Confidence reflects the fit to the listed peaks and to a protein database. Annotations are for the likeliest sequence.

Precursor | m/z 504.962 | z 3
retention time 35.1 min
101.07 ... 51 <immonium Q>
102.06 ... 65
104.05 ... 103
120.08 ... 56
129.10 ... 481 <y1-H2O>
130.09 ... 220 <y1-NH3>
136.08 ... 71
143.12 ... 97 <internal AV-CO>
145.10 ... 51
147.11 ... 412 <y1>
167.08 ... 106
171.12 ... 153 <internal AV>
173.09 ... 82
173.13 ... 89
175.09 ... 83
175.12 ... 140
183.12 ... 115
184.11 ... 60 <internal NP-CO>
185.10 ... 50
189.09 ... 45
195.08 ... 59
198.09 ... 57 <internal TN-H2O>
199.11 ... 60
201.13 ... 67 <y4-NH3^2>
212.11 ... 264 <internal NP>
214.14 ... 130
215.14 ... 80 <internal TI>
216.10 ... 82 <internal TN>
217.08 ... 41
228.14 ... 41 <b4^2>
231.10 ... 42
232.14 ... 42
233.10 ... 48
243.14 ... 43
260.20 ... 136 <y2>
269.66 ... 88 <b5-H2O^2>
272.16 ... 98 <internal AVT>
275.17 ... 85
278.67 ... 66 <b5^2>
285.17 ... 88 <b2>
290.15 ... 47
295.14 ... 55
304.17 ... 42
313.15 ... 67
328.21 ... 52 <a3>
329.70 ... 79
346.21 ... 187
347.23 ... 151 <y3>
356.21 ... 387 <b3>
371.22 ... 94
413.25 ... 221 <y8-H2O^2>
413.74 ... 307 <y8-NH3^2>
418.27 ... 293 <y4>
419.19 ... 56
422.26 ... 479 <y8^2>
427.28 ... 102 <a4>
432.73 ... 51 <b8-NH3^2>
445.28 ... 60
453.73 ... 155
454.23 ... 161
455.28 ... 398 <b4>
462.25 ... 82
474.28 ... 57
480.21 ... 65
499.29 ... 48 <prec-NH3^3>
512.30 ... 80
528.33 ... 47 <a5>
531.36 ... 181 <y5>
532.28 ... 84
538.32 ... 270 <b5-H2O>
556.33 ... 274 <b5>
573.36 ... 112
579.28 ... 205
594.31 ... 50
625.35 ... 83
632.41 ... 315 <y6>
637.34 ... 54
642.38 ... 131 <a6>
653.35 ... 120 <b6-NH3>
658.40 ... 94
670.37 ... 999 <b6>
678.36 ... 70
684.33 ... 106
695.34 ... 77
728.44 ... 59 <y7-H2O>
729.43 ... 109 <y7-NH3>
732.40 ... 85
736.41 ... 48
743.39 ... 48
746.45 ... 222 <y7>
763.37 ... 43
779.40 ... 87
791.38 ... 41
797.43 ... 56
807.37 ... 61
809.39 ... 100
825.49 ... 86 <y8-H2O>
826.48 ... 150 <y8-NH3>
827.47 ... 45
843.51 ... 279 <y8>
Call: RQAVTNPNTIASIK
Conf.: 99%
Formula: C64H113N21O21; Calculated monoisotopic mass: 1511.8420 Da; Share of listed intensity explained: 65%; Cleavages seen: 12 of 13; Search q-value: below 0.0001; Taxon: Carnobacterium divergens
Likely also present: EELKSDLEDTKDTAVAGAK (4+, m/z 505.77): 275.17 is y3; 346.21 is y4; 445.28 is y5; 732.40 is y8

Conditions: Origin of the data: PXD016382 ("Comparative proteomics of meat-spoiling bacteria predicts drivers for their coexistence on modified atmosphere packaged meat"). Conditions of this sample: material: bacterial cells; medium: meat simulation medium; time: exponential growth phase. The protease here was trypsin. Which instrument and fragmentation? Q Exactive HF-X and HCD.